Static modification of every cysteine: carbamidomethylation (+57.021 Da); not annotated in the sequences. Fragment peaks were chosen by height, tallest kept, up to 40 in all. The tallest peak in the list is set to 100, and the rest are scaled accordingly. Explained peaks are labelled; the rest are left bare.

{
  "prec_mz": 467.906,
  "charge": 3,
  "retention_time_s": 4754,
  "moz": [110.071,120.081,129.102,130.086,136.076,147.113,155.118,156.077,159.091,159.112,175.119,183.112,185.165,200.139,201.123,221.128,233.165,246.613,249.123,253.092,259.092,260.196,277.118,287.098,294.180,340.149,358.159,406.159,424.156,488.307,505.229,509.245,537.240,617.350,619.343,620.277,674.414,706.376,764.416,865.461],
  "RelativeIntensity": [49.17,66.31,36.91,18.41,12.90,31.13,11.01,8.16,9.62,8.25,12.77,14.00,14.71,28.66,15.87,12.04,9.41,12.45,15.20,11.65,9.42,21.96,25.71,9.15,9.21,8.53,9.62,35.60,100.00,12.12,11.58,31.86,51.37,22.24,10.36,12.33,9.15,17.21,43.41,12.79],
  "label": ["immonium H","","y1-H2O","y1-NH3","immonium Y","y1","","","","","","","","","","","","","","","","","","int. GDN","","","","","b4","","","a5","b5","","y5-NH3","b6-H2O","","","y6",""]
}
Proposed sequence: HGDNITQIYVNK
Probability correct: 90%
Alternative assignments: none close
Elemental formula: C61H96N18O20 | Theoretical neutral mass: 1400.7048 Da | Protein match: GNRHR (MEDL_11068, A0A8S3QL17) | Residues: 2-13 | Neutral mass: 1400.696 Da | Order taken from the database: H1-N4, Q7-N11

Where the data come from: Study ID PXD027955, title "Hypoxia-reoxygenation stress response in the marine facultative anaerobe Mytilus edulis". Organism: Mytilus edulis. Recorded for this sample: material: digestive gland mitochondria; extract: phosphoprotein enrichment; treatment: hypoxia-reoxygenation (10 min anoxia, 15 min reoxygenation). enzyme=trypsin. Data acquired on Q Exactive.